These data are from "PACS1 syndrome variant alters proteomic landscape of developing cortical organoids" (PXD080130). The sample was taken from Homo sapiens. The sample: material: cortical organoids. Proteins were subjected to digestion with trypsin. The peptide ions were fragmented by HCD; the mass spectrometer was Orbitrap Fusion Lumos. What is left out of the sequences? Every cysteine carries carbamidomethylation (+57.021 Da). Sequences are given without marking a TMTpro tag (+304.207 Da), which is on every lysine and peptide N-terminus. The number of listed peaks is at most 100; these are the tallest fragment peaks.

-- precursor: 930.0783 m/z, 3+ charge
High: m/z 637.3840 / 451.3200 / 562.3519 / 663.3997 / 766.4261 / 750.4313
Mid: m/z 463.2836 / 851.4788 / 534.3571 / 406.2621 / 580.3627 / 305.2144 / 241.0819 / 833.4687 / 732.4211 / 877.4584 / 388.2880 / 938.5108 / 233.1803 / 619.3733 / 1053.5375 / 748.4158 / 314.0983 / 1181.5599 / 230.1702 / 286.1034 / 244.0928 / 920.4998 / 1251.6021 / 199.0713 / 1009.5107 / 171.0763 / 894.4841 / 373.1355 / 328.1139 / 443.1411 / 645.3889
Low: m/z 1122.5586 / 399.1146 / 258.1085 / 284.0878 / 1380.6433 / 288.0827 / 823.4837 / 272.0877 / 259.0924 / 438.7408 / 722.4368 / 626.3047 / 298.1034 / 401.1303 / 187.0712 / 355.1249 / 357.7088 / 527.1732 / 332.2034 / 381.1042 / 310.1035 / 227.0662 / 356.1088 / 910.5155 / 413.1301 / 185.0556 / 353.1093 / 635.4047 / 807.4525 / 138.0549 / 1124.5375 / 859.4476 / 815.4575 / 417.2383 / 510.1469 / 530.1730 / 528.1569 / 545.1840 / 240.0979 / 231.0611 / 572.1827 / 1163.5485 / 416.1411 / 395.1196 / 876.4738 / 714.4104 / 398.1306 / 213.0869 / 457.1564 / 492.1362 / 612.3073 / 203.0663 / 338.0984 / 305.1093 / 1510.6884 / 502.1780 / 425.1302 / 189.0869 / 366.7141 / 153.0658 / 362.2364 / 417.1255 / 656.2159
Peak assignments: 171.0763 internal-TS-H2O | 185.0556 internal-SD-H2O | 187.0712 internal-EG | 189.0869 internal-TS | 203.0663 internal-SD | 231.0611 internal-DD | 240.0979 internal-QE-H2O | 241.0819 internal-EE-H2O | 244.0928 internal-DQ | 258.1085 internal-QE | 259.0924 internal-EE | 288.0827 internal-GDD | 305.2144 whole tag | 355.1249 internal-DQE-H2O | 373.1355 internal-DQE | 406.2621 b1 | 416.1411 internal-GDDQ | 417.1255 internal-EGDD | 438.7408 y5-H2O(2+) | 451.3200 y1 | 463.2836 b2 | 534.3571 a3 | 562.3519 b3 | 580.3627 y2 | 619.3733 y3-H2O | 635.4047 a4 | 637.3840 y3 | 645.3889 b4-H2O | 663.3997 b4 | 722.4368 a5 | 732.4211 b5-H2O | 748.4158 y4-H2O | 750.4313 b5 | 766.4261 y4 | 823.4837 a6 | 833.4687 b6-H2O | 851.4788 b6 | 876.4738 y5-H2O | 877.4584 y5-NH3 | 894.4841 y5 | 910.5155 a7 | 920.4998 b7-H2O | 938.5108 b7 | 1009.5107 y6 | 1053.5375 b8 | 1122.5586 b9-H3PO4 | 1124.5375 y7 | 1163.5485 y8-H2O | 1181.5599 y8 | 1251.6021 b10-H3PO4 | 1380.6433 b11-H3PO4
Hits: {"TGVTSTSDS[+79.9663]EEEGDDQEGEK": "firm, 99%"}
Theoretical neutral mass: 2787.2104 Da | Precursor mass error: +0.9 ppm | Bond coverage: 16 of 19 | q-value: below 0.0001 | Organism: Homo sapiens | Precursor neutral mass: 2787.213 Da | Residues whose order the peaks leave open: S9-E12